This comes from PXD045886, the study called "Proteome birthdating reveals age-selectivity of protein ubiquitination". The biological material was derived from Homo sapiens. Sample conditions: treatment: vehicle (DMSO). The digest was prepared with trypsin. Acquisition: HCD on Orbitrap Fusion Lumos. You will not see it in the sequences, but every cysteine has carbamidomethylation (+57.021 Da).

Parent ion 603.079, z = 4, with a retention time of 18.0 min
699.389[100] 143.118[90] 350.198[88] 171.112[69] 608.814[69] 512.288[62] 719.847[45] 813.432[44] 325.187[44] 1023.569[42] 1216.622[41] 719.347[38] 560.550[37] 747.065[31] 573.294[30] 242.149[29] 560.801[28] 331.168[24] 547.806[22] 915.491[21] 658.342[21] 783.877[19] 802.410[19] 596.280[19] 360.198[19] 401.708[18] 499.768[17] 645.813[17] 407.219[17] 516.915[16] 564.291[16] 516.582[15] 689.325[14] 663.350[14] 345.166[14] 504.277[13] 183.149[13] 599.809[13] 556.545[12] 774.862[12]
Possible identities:
1. VAPEEHPVLLTEAPLNPK[+114.0429]ANR: 90%
Theoretical neutral mass: 2408.2812 Da
Matched intensity: 57%
Backbone bonds with an ion: 6 of 20
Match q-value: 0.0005
Order not shown by the fragments: V1-A2, P3-E12, P14-L15, P17-K18, A19-R21
Peak annotations:
m/z 143.12: a2
m/z 171.11: b2
m/z 325.19: int. PLN
m/z 350.20: y5++
m/z 360.20: y3
m/z 407.22: y6++
m/z 512.29: y8++
m/z 547.81: y9++
m/z 560.55: y19++++
m/z 560.80: y19++++ isotope
m/z 658.34: b12++
m/z 689.33: int. PEEHPV
m/z 699.39: y5
m/z 747.07: y19+++
m/z 813.43: y6
m/z 1023.57: y8